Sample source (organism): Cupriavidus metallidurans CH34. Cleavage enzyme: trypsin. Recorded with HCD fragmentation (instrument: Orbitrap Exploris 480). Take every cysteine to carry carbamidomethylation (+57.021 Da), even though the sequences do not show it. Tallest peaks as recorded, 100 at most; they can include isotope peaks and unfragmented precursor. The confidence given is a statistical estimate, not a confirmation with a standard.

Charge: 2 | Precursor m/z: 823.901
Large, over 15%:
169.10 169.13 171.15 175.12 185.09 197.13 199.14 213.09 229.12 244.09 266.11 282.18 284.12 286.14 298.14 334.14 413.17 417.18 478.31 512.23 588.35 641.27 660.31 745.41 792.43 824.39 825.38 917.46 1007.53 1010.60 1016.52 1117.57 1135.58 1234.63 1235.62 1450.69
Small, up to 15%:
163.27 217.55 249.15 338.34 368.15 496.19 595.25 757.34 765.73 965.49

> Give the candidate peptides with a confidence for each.
DPAEVEDVAQDAFIK - 99%

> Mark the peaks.
b3: 284.12
b2: 213.09
b4: 413.17
a2: 185.09
y7: 792.43
int(PAE): 298.14
int(DAF): 334.14
b6: 641.27
y10: 1135.58
b5: 512.23
b3-H2O: 266.11
y11: 1234.63
y4: 478.31

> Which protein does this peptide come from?
RNA polymerase sigma factor (rpoE, Q1LKM4), residues 43 to 57.